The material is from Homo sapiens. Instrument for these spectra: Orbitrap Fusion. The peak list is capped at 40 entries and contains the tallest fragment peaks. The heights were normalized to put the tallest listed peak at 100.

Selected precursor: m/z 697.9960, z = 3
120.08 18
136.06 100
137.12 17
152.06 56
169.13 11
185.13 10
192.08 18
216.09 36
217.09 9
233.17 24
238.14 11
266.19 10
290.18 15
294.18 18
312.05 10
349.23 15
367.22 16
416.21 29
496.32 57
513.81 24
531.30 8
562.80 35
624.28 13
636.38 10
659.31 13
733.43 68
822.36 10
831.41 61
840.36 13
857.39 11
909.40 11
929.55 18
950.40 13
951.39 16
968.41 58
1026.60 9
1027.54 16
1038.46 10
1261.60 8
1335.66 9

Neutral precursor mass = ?
2090.966 Da; that is (m/z − 1.00728) times 3.

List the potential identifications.
K[+8.0142]DNEESEQPPVPGT[+79.9663]PTLR[+10.0083], 99%

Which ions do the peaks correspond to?
ion	m/z
y1	185.13
int ES	217.09
y5-H3PO4^2	290.18
int PPV	294.18
y7-H3PO4^2	367.22
y7^2	416.21
y4	496.32
y10-H3PO4^2	513.81
y10^2	562.80
b5	624.28
y6-H3PO4	636.38
y7-H3PO4	733.43
y7	831.41
b7	840.36
y9-H3PO4	929.55
b8-H2O	950.40
b8-NH3	951.39
b8	968.41
y10-H3PO4	1026.60
y9	1027.54
b11	1261.60